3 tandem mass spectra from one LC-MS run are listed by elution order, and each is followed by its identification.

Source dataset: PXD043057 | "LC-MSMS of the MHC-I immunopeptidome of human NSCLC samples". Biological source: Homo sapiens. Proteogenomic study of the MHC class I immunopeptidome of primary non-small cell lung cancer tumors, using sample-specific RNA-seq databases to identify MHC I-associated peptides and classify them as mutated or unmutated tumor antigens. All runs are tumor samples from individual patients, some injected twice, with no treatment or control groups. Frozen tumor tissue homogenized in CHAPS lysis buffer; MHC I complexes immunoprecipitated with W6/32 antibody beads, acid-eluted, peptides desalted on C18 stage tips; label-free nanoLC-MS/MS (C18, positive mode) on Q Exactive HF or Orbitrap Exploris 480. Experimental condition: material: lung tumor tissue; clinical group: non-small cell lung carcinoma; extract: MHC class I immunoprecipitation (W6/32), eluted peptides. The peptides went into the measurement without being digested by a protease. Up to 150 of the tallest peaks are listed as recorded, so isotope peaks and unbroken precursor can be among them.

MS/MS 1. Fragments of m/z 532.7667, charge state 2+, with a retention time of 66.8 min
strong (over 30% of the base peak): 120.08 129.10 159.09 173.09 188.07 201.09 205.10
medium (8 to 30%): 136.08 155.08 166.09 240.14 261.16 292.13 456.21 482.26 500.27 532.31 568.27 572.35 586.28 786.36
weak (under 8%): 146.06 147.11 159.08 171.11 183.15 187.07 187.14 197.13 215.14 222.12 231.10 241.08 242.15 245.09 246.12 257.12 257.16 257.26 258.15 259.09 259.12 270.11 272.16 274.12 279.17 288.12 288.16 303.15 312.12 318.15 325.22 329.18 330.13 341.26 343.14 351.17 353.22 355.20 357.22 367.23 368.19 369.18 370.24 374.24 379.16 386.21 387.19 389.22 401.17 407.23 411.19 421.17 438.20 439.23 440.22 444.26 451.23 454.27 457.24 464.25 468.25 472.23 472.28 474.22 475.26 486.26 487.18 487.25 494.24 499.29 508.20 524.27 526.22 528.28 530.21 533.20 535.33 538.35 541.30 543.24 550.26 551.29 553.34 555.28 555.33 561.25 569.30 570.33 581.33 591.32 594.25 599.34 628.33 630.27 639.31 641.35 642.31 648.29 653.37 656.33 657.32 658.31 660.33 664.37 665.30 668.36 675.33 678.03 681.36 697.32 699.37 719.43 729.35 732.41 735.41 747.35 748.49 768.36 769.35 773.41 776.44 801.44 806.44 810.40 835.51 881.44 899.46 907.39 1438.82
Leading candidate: AEEAEKQLF, probability 0.99
Marked peaks:
ion	m/z
F immonium	120.08
y1	166.09
a2	173.09
b2	201.09
y2	279.17
b3-H2O	312.12
int AEK	329.18
b3	330.13
int EKQ-H2O	368.19
int KQL	370.24
int EKQ	386.21
y3-H2O	389.22
b4	401.17
y3	407.23
int AEKQ	457.24
int EKQL	499.29
b5	530.21
y4	535.33
b6	658.31
y5	664.37
y6	735.41
b7-H2O	768.36
b7	786.36
b8-H2O	881.44
b8	899.46

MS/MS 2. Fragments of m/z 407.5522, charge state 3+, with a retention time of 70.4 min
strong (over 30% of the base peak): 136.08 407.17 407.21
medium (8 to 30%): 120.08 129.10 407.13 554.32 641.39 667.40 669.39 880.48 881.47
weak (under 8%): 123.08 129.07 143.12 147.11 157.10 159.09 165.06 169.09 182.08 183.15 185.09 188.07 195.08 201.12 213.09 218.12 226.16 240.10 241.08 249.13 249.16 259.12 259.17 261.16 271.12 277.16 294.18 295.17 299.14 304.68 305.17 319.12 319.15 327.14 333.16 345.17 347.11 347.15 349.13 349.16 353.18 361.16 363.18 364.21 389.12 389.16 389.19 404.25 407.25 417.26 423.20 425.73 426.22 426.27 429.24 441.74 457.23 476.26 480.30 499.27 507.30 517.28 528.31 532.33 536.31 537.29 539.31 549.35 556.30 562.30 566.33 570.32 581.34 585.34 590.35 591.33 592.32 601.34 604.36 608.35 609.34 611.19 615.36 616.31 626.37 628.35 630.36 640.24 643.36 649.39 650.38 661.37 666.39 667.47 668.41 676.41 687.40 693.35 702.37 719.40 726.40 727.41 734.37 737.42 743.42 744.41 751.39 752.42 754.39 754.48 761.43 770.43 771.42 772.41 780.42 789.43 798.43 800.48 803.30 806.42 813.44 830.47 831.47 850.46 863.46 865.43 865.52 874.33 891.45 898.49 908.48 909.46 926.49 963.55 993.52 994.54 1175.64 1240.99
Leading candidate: QELVRYHIY, probability 0.99
Marked peaks:
ion	m/z
Y immonium	136.08
y1	182.08
b2-H2O	240.10
b2-NH3	241.08
y2-H2O	277.16
y2	295.17
b5-H2O++	304.68
b5-NH3++	305.17
b3-H2O	353.18
y6++	425.73
int RYH	457.23
int LVRY	532.33
int VRYH	556.30
int RYHI	570.32
b5-H2O	608.35
b5-NH3	609.34
b5	626.37
y5-NH3	734.37
y5	751.39
a6	761.43
b6-H2O	771.42
b6-NH3	772.41
b6	789.43
y6	850.46
a7	898.49
b7-H2O	908.48
b7-NH3	909.46
b7	926.49
y7	963.55

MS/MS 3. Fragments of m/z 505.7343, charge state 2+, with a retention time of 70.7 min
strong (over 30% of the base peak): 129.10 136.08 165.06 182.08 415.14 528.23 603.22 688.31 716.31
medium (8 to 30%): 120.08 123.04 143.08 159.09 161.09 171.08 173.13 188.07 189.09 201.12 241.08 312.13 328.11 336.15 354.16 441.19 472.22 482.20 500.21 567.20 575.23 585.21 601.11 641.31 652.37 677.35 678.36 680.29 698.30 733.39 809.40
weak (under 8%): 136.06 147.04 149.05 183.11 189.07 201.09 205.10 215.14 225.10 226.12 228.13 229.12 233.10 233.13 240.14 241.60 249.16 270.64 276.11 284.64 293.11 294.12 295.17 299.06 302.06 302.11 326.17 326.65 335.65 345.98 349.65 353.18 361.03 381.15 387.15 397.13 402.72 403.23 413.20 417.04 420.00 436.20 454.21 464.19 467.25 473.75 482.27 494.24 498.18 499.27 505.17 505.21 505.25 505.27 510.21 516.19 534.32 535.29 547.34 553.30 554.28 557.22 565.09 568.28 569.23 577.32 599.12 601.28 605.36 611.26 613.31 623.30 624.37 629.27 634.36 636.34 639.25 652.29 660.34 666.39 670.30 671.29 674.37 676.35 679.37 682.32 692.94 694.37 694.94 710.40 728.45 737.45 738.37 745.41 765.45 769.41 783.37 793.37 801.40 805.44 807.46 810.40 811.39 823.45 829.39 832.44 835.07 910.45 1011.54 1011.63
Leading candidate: STSSHCLLY, probability 0.95
Marked peaks:
ion	m/z
Y immonium	136.08
a2	161.09
b2-H2O	171.08
y1	182.08
b2	189.09
b5-H2O++	241.60
b6-H2O++	293.11
int SSH-H2O	294.12
y2	295.17
b6++	302.11
int SSH	312.13
int SHC	328.11
b7-H2O++	349.65
int HCL	354.16
int SSHC	415.14
int SHCL	441.19
int HCLL	467.25
a5	472.22
b5-H2O	482.20
b5	500.21
a6	575.23
b6-H2O	585.21
b6	603.22
a7	688.31
b7-H2O	698.30
b7	716.31
a8	801.40
b8	829.39